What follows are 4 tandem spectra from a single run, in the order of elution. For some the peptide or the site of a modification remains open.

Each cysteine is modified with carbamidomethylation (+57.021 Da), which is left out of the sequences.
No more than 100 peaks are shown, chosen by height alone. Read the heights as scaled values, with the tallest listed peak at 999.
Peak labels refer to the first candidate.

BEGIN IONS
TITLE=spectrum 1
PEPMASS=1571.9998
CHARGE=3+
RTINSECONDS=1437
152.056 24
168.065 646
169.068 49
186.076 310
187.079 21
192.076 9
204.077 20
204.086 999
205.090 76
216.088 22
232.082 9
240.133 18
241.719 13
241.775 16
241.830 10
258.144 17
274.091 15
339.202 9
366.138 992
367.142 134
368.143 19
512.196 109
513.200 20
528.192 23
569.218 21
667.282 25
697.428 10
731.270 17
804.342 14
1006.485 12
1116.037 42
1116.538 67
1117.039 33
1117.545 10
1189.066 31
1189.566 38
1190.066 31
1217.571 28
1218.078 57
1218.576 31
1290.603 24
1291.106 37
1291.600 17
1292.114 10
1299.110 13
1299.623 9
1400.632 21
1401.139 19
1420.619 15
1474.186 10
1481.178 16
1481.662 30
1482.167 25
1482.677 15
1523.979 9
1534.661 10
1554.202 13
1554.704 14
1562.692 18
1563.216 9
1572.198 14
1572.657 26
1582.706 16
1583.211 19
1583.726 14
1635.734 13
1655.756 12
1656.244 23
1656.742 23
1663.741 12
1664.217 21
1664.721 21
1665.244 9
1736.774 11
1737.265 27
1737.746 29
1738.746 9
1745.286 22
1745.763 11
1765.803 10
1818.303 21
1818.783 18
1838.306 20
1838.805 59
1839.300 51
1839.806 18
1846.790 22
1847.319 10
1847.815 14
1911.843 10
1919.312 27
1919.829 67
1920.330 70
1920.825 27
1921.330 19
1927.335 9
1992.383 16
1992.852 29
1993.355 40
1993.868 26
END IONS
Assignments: no ion series assigned
Putative peptide: none found

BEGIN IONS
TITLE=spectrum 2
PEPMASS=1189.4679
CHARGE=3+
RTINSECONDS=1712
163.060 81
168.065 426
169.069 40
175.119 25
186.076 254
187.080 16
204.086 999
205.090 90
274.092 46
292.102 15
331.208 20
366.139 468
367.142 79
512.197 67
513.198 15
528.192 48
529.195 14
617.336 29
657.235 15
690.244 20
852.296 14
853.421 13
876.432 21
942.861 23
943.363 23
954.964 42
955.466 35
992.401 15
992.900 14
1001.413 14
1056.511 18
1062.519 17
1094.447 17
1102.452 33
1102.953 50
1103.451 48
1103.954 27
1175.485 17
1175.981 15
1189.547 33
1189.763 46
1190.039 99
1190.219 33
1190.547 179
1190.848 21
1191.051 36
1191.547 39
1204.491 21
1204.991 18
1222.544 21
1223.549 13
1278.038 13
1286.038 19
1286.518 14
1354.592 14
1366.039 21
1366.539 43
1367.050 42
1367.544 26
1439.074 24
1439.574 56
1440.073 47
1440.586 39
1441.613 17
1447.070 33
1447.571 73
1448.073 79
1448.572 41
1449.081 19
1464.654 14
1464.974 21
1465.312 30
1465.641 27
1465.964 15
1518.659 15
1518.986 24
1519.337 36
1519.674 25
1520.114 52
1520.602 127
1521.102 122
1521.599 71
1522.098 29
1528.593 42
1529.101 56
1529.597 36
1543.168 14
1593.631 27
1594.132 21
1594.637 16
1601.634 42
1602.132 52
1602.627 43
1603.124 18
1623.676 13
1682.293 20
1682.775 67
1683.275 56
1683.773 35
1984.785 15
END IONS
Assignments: [(175.119, "y1 +R"), (331.208, "y3 +GV"), (617.336, "y6 +NTA"), (876.432, "y8 +CV"), (1062.519, "y9 +W"), (1222.544, "y10 +C"), (168.065, "ox HexNAc-2H2O"), (186.076, "ox HexNAc-H2O"), (204.086, "ox HexNAc"), (366.139, "ox HexHexNAc"), (512.197, "ox HexHexNAcFuc"), (528.192, "ox Hex2HexNAc"), (1102.452, "Y1++"), (1175.485, "Y1+Fuc++"), (1366.039, "Y4++"), (1447.070, "Y5++"), (169.069, "ox HexNAc-2H2O isotope"), (187.080, "ox HexNAc-H2O isotope"), (205.090, "ox HexNAc isotope"), (367.142, "ox HexHexNAc isotope"), (513.198, "ox HexHexNAcFuc isotope"), (529.195, "ox Hex2HexNAc isotope"), (1102.953, "Y1++ isotope"), (1103.451, "Y1++ 2nd isotope"), (1103.954, "Y1++ 3rd isotope"), (1175.981, "Y1+Fuc++ isotope"), (1223.549, "y10 isotope"), (1366.539, "Y4++ isotope"), (1367.050, "Y4++ 2nd isotope"), (1367.544, "Y4++ 3rd isotope"), (1447.571, "Y5++ isotope"), (1448.073, "Y5++ 2nd isotope"), (1448.572, "Y5++ 3rd isotope")]
Putative peptide: QCNGTSMCWCVNTAGVR with an N-glycan of about 1566 Da, composition not settled - very likely, 90%

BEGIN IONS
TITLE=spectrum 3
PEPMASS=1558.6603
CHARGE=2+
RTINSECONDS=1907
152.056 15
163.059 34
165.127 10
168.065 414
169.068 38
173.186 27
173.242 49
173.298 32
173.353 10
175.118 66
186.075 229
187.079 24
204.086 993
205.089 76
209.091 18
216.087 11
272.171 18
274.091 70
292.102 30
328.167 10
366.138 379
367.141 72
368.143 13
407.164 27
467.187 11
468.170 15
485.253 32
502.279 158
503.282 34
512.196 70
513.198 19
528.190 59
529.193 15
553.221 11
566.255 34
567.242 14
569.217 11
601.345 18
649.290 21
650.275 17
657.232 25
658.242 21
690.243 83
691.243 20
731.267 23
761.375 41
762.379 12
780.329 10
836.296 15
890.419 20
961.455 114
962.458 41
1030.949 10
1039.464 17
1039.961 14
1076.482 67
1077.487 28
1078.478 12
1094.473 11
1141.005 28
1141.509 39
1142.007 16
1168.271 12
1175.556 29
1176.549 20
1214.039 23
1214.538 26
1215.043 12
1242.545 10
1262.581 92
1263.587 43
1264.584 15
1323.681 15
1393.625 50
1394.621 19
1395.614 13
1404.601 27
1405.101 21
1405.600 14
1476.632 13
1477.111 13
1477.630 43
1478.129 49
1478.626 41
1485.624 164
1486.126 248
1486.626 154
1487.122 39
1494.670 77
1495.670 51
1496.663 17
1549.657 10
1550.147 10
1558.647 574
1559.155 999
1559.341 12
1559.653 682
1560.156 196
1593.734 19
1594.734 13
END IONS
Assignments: [(175.118, "y1 +R"), (502.279, "y4 +PMV"), (601.345, "y5 +V"), (761.375, "y6 +C"), (890.419, "y7 +E"), (961.455, "y8 +A"), (1076.482, "y9 +D"), (1175.556, "y10 +V"), (1262.581, "y11 +S"), (1393.625, "y12 +M"), (1494.670, "y13 +T"), (1593.734, "y14 +V"), (485.253, "y4-NH3"), (1477.630, "y13-NH3"), (209.091, "b2-H2O"), (467.187, "b5-H2O"), (468.170, "b5-NH3"), (566.255, "b6-H2O"), (567.242, "b6-NH3"), (168.065, "ox HexNAc-2H2O"), (186.075, "ox HexNAc-H2O"), (204.086, "ox HexNAc"), (366.138, "ox HexHexNAc"), (512.196, "ox HexHexNAcFuc"), (528.190, "ox Hex2HexNAc"), (1039.464, "Y0++"), (1141.005, "Y1++"), (1214.039, "Y1+Fuc++"), (1242.545, "Y2++"), (1404.601, "Y4++"), (1485.624, "Y5++"), (1558.647, "precursor++"), (328.167, "int VPM"), (169.068, "ox HexNAc-2H2O isotope"), (187.079, "ox HexNAc-H2O isotope"), (205.089, "ox HexNAc isotope"), (367.141, "ox HexHexNAc isotope"), (368.143, "ox HexHexNAc 2nd isotope"), (503.282, "y4 isotope"), (513.198, "ox HexHexNAcFuc isotope"), (529.193, "ox Hex2HexNAc isotope"), (762.379, "y6 isotope"), (962.458, "y8 isotope"), (1039.961, "Y0++ isotope"), (1077.487, "y9 isotope"), (1141.509, "Y1++ isotope"), (1142.007, "Y1++ 2nd isotope"), (1176.549, "y10 isotope"), (1214.538, "Y1+Fuc++ isotope"), (1215.043, "Y1+Fuc++ 2nd isotope"), (1263.587, "y11 isotope"), (1264.584, "y11 2nd isotope"), (1394.621, "y12 isotope"), (1395.614, "y12 2nd isotope"), (1405.101, "Y4++ isotope"), (1405.600, "Y4++ 2nd isotope"), (1478.626, "y13-NH3 isotope"), (1486.126, "Y5++ isotope"), (1486.626, "Y5++ 2nd isotope"), (1487.122, "Y5++ 3rd isotope"), (1495.670, "y13 isotope"), (1496.663, "y13 2nd isotope"), (1559.155, "precursor++ isotope"), (1559.653, "precursor++ 2nd isotope"), (1560.156, "precursor++ 3rd isotope"), (1594.734, "y14 isotope")]
Putative peptide: EPGSNVTMSVDAECVPMVR plus an N-glycan near 1038 Da; its composition is open - very likely, 90%

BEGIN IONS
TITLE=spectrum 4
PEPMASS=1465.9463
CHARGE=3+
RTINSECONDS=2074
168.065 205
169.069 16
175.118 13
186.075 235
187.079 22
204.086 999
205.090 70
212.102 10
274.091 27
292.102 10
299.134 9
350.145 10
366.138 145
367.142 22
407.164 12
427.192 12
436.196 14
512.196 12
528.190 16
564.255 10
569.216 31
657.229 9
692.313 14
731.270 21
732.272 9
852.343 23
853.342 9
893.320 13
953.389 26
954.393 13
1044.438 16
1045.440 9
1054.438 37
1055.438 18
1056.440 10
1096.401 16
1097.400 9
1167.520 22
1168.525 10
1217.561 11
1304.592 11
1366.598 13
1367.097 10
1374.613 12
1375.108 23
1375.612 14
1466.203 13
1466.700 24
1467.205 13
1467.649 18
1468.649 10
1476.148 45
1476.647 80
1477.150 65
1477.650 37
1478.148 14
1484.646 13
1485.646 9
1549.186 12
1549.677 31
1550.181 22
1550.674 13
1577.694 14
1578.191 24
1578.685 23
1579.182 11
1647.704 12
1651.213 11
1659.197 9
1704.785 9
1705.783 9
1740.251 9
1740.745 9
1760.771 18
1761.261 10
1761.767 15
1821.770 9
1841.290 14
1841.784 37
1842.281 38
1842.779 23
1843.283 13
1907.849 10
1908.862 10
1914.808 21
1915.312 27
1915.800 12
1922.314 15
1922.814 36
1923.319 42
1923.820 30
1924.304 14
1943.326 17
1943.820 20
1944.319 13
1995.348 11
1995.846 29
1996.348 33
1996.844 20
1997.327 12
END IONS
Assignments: [(175.118, "y1 +R"), (436.196, "y3 +TC"), (692.313, "y5 +QQ"), (852.343, "y6 +C"), (953.389, "y7 +T"), (1054.438, "y8 +T"), (1167.520, "y9 +L"), (1044.438, "b10"), (1304.592, "b12 +FL"), (1467.649, "b13 +Y"), (168.065, "ox HexNAc-2H2O"), (186.075, "ox HexNAc-H2O"), (204.086, "ox HexNAc"), (366.138, "ox HexHexNAc"), (512.196, "ox HexHexNAcFuc"), (528.190, "ox Hex2HexNAc"), (1374.613, "Y0++"), (1476.148, "Y1++"), (1549.186, "Y1+Fuc++"), (1577.694, "Y2++"), (212.102, "int PN"), (299.134, "int PNS"), (427.192, "int PNSQ"), (169.069, "ox HexNAc-2H2O isotope"), (187.079, "ox HexNAc-H2O isotope"), (205.090, "ox HexNAc isotope"), (367.142, "ox HexHexNAc isotope"), (853.342, "y6 isotope"), (954.393, "y7 isotope"), (1045.440, "b10 isotope"), (1055.438, "y8 isotope"), (1056.440, "y8 2nd isotope"), (1168.525, "y9 isotope"), (1375.108, "Y0++ isotope"), (1375.612, "Y0++ 2nd isotope"), (1468.649, "b13 isotope"), (1476.647, "Y1++ isotope"), (1477.150, "Y1++ 2nd isotope"), (1477.650, "Y1++ 3rd isotope"), (1549.677, "Y1+Fuc++ isotope"), (1550.181, "Y1+Fuc++ 2nd isotope"), (1550.674, "Y1+Fuc++ 3rd isotope"), (1578.191, "Y2++ isotope"), (1578.685, "Y2++ 2nd isotope"), (1579.182, "Y2++ 3rd isotope")]
Putative peptide: DVGSCPNSQVFLYNLTTCQQTCR with an N-glycan of about 1648 Da, composition not settled - very likely, 90%

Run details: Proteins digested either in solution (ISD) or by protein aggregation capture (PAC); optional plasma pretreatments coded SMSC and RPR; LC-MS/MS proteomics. Digestion of the proteins employed trypsin. The peptide ions were fragmented by HCD.